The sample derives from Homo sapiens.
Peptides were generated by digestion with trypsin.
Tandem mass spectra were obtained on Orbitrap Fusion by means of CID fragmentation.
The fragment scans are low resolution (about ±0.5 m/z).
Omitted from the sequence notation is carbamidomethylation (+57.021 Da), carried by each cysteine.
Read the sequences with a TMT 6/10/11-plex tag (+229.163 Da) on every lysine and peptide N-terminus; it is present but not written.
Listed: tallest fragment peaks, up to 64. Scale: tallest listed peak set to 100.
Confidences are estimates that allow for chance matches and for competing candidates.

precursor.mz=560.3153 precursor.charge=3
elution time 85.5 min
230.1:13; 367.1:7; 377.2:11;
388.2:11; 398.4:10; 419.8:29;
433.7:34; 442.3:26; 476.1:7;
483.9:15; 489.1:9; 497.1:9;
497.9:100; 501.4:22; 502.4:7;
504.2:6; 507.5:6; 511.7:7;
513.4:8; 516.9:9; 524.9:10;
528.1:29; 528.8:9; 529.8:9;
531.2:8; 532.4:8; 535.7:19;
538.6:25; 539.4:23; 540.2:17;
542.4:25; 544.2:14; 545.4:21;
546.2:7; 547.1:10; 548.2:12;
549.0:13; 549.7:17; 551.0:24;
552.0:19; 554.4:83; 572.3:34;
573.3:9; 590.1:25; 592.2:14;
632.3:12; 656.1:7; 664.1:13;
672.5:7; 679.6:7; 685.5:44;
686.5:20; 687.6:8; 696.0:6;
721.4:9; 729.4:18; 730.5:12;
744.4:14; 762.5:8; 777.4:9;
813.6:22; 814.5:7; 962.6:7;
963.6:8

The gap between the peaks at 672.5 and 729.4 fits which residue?
Gap 56.9: glycine (G), residue mass 57.0.

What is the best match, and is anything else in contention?
1. WQQGHQLAIVNR (0.99)

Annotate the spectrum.
501.4: y4, 572.3: y5, 685.5: y6, 813.6: y7, 504.2: y9++, 632.3: y11++, 672.5: b3, 729.4: b4, 433.7: b5++, 497.9: b6++, 590.1: b8++, 696.0: b10++, 545.4: b7-H2O++, 388.2: y3 or a1, 502.4: y4 iso1, 573.3: y5 iso1, 686.5: y6 iso1, 814.5: y7 iso1

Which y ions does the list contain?
y4, y5, y6, y7, y9 and y11.

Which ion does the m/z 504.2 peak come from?
m/z 504.2: y9++, the last 9 residues (GHQLAIVNR), charge 2+.

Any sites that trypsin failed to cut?
Count: 0.

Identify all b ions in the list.
b3, b4, b5, b6, b8 and b10.